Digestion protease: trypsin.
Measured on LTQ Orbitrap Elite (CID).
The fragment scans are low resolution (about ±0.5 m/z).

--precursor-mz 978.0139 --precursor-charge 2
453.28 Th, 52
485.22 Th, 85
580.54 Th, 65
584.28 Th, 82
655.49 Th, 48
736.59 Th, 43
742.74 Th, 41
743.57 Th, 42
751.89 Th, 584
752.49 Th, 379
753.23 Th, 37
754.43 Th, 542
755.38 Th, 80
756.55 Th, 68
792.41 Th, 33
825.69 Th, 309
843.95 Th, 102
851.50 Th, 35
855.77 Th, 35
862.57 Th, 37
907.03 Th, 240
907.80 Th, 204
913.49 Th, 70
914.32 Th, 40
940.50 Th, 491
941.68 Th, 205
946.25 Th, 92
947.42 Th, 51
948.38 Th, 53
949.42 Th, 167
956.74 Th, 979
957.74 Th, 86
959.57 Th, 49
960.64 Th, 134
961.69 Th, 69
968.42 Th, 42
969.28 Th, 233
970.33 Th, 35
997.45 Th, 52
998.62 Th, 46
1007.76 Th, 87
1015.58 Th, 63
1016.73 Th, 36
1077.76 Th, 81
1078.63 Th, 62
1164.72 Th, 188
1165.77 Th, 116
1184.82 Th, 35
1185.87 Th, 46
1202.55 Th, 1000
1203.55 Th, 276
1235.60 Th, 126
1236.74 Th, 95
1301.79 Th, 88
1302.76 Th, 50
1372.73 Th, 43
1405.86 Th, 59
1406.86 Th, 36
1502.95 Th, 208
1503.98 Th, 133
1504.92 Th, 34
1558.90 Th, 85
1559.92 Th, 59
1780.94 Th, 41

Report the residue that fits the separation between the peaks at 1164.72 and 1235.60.
A difference of 70.88 is observed; it matches alanine (A), residue mass 71.04.

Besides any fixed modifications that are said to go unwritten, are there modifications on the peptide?
Yes, the following: carbamylation on the N-terminus.

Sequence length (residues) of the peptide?
17 residues.

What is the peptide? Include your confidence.
1. [Carbamyl]-VYFPGLASHPQQVLAER (85%)

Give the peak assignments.
453.28 b_3, 751.89 y_14^2, 825.69 y_15^2, 907.03 y_16^2, 940.50 y_8, 941.68 y_8 13C, 969.28 prec-H2O^2, 997.45 b_9-H2O, 1015.58 b_9, 1016.73 b_9 13C, 1077.76 y_9, 1078.63 y_9 13C, 1164.72 y_10, 1165.77 y_10 13C, 1235.60 y_11, 1236.74 y_11 13C, 1405.86 y_13, 1406.86 y_13 13C, 1502.95 y_14, 1503.98 y_14 13C, 1780.94 b_16